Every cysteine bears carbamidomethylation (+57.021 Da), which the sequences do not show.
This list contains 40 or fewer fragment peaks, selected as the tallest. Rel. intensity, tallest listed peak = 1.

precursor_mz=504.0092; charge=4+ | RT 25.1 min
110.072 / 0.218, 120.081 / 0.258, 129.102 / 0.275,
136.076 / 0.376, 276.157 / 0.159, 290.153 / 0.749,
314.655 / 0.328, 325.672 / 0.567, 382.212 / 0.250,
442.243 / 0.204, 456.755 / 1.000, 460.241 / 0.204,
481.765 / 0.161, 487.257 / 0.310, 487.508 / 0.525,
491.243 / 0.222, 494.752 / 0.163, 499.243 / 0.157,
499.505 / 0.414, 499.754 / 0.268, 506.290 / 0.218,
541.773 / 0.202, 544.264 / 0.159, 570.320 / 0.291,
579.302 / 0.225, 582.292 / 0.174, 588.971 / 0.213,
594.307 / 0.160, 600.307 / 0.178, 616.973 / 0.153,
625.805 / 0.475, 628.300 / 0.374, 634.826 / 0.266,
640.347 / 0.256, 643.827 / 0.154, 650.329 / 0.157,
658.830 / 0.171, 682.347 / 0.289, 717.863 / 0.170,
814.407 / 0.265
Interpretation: RVGEHALSSYVSVHAESGK (near certain)
Molecular formula: C86H137N27O29
Monoisotopic mass: 2012.0076 Da
Precursor error: +0.1 ppm
Matched intensity: 64%
Observed mass: 2012.008 Da
Stretches of unproven order: R1-E4, S9-V11, A15-K19
What each peak is:
* 290.15 = b5++
* 325.67 = b6++
* 625.81 = y12++
* 499.51 = p-H2O++++
* 136.08 = Y immonium
* 628.30 = y6
* 314.66 = y6++
* 682.35 = y13++
* 129.10 = y1-H2O
* 499.75 = p-NH3++++
* 634.83 = b12-H2O++
* 814.41 = y8
* 120.08 = b2-NH3++
* 382.21 = b7++
* 579.30 = b5
* 491.24 = y5
* 110.07 = H immonium
* 460.24 = b9-H2O++
* 442.24 = b4
* 541.77 = b10-H2O++
* 600.31 = b11++
* 582.29 = y11++
* 717.86 = y14++
* 650.33 = b6
* 643.83 = b12++

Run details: Sample details: run type: standard. Fragmentation was carried out by HCD. Origin: chemical peptide synthesis.